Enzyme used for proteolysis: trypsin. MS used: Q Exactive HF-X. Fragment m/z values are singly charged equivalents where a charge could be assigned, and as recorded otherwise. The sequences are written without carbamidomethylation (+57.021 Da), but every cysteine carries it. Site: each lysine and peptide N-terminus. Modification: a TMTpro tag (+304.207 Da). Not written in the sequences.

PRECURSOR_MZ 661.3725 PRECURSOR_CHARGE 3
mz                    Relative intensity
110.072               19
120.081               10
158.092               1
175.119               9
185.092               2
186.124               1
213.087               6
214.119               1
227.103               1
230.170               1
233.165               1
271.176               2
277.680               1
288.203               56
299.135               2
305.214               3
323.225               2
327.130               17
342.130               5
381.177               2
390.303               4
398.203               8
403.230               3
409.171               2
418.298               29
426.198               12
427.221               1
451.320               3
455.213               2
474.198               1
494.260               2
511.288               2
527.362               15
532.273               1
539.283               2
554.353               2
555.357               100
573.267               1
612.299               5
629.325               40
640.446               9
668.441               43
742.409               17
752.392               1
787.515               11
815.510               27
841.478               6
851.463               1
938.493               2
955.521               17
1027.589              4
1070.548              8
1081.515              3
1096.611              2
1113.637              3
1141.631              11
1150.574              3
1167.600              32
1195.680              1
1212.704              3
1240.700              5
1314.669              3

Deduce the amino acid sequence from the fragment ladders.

The neutral mass calculated from the precursor m/z 661.3725 and charge 3+ is 1981.096 Da.

y ions: C-terminus first, starting mass water plus a proton (19.018):
y1 175.119: +156.101 = R
y2 288.203: +113.084 = L/I
y3 403.230: +115.027 = D
y4 532.273: +129.043 = E
y5 629.325: +97.052 = P
y6 742.409: +113.084 = L/I
y7 841.478: +99.069 = V
y8 955.521: +114.043 = N
y9 1070.548: +115.027 = D
y10 1167.600: +97.052 = P
y11 1314.669: +147.069 = F
What is left from the last y ion to MH+: 667.43 = unidentified residues

The b ladder begins at 1.007 (a proton) and is read from the N-terminus:
b1 418.298: +417.291 = L/I with the terminal +304.21
b2 555.357: +137.059 = H
b3 668.441: +113.084 = L/I
b4 815.510: +147.069 = F
b6 1027.589: +212.079 = a gap that could be D + P
b7 1141.631: +114.042 = N
b8 1240.700: +99.069 = V

The spectrum matches LHLFPDNVIPEDIR, whose calculated mass is 1981.096 Da. The ladders do not distinguish L from I.

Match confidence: 99%
Marked peaks: 110.07 is imm(H), 120.08 is imm(F), 158.09 is y1-NH3, 175.12 is y1, 185.09 is int PD-CO, 186.12 is int NV-CO, 213.09 is int PD, 214.12 is int NV, 227.10 is int PE, 271.18 is y2-NH3, 288.20 is y2, 305.21 is intact tag, 327.13 is int PDN, 342.13 is int PED, 390.30 is a1, 403.23 is y3, 418.30 is b1, 426.20 is int PDNV, 455.21 is int IPED, 474.20 is int FPDN, 527.36 is a2, 532.27 is y4, 539.28 is int PDNVI, 555.36 is b2, 612.30 is y5-NH3, 629.33 is y5, 640.45 is a3, 668.44 is b3, 742.41 is y6, 787.52 is a4, 815.51 is b4, 841.48 is y7, 938.49 is y8-NH3, 955.52 is y8, 1027.59 is b6, 1070.55 is y9, 1113.64 is a7, 1141.63 is b7, 1150.57 is y10-NH3, 1167.60 is y10, 1212.70 is a8, 1240.70 is b8, 1314.67 is y11